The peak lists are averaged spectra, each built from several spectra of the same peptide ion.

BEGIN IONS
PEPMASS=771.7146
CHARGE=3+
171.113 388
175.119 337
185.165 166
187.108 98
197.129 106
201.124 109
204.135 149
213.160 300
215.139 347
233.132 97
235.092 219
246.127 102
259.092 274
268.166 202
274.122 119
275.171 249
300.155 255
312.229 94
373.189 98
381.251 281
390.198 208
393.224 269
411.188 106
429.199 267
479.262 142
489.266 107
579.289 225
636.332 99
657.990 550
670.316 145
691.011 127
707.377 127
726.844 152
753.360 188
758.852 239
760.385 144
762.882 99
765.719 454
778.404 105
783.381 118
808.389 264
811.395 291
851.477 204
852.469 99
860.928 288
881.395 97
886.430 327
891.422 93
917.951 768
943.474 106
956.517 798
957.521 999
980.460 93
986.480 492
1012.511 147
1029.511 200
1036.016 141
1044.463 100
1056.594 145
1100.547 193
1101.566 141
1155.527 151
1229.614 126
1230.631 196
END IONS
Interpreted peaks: 204.14 = y2+ +GK | 275.17 = y3+ +A | 390.20 = y4+ +D | 489.27 = y5+ +V | 636.33 = y6+ +F | 707.38 = y7+ +A | 778.40 = y8+ +A | 1029.51 = y11+ +GGH | 1100.55 = y12+ +A | 758.85 = y15++ +C(+57.02)QQ | 808.39 = y16++ +V | 886.43 = y18++ +GV | 171.11 = b2+ +GL | 300.16 = b3+ +E | 429.20 = b4+ +E | 187.11 = y2-NH3+ | 411.19 = b4-H2O+ | 765.72 = precursor-H2O+++ | 1101.57 = y12+ M+1
Sequence: GLEEIGVVC(+57.02)QQAGGHAAFVDAGK (confidence 99%)
From protein: Tryptophanase (tnaA, P0A853); Protein positions: 344-366; Order not shown by the fragments: G1-L2, G6-V7, C9-Q11, G13-H15, G22-K23

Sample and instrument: The biological material was derived from Escherichia coli. These are HCD spectra.